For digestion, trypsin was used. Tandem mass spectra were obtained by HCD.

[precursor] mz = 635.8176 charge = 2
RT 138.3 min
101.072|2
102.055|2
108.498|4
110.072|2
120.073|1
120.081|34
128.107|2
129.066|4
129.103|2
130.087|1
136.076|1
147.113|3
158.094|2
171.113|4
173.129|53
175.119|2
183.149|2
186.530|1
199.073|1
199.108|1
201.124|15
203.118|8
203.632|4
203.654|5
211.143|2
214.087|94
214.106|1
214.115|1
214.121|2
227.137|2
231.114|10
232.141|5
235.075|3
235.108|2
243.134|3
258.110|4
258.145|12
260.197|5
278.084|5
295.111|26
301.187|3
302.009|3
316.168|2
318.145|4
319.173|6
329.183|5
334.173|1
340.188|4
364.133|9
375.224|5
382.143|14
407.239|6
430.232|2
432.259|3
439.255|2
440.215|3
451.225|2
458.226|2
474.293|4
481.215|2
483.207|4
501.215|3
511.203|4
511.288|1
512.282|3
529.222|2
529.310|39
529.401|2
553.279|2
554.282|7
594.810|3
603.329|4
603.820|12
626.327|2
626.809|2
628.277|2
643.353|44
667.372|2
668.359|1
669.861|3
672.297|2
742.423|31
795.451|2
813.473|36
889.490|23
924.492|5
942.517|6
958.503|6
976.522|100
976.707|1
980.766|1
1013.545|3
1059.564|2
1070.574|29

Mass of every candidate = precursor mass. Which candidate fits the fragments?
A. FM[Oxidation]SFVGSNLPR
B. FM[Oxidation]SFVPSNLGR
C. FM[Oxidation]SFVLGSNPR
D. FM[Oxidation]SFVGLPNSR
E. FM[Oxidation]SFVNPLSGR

E
Matched ions (b and y): 8 for A, 9 for B, 8 for C, 8 for D and 12 for E.

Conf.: near certain, 99%
Peak assignments: 120.08 immonium F, 158.09 y1-NH3, 175.12 y1, 183.15 internal PL-CO, 211.14 internal PL, 214.12 internal VN, 231.11 b2-CH4SO, 232.14 y2, 235.08 internal M[Oxidation]S, 235.11 internal SF, 295.11 b2, 318.15 b3-CH4SO, 319.17 y3, 364.13 b3-H2O, 382.14 b3, 432.26 y4, 481.22 internal M[Oxidation]SFV, 511.20 b4-H2O, 512.28 y5-NH3, 529.31 y5, 553.28 y10-H2O++, 603.82 p-CH4SO++, 626.33 y6-NH3, 626.81 p-H2O++, 628.28 b5, 643.35 y6, 742.42 y7, 889.49 y8, 958.50 y9-H2O, 976.52 y9, 1059.56 y10-CH4SO
Apparently also in the isolation window: SLGAEPLEVDLK/2 at m/z 635.85, with 147.11 y1, 201.12 b2, 258.15 b3, 260.20 y2, 329.18 b4, 375.22 y3, 458.23 b5, 474.29 y4, 668.36 b7, 813.47 y7, 942.52 y8, 1013.55 y9, 1070.57 y10